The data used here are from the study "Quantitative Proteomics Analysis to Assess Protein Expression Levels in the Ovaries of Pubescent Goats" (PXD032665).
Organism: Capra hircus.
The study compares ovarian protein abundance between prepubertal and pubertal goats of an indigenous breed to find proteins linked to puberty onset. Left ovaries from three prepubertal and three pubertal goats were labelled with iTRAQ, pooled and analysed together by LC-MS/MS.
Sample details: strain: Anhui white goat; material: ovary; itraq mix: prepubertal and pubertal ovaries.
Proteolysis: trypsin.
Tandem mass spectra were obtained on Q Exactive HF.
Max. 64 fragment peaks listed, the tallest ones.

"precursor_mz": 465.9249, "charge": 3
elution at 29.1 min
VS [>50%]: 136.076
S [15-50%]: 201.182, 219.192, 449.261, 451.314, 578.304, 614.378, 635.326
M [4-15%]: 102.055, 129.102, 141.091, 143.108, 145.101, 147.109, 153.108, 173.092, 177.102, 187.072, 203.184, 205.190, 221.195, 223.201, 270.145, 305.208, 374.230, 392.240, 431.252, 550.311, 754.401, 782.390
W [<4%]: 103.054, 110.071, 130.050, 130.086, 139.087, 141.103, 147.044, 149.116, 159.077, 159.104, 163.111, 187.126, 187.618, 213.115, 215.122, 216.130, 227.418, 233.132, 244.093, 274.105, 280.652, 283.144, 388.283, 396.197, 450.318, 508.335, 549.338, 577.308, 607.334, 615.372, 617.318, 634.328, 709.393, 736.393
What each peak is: {"451.314": "y1+ +K[+304.2054]", "614.378": "y2+ +Y", "392.240": "b1+ +[+304.2054]-S", "449.261": "b2+ +G", "578.304": "b3+ +E", "635.326": "b4+ +G", "782.390": "b5+ +F", "431.252": "b2-H2O+", "617.318": "b4-H2O+", "550.311": "a3+", "607.334": "a4+", "754.401": "a5+", "159.077": "int(GE-CO)", "187.072": "int(GE)", "244.093": "int(GEG)", "102.055": "imm. E", "136.076": "imm. Y", "305.208": "tag ion"}
Proposed peptides:
1) [+304.2054]-SGEGFYK[+304.2054] [high, 99%]
Elemental formula: C50[13C]14H98N14[15N]2O18
Monoisotopic mass: 1394.7655 Da
Precursor mass error: -9.1 ppm
Share of listed intensity explained: 59%
Bond coverage: 6 of 6
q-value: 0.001
Residues whose order the peaks leave open: none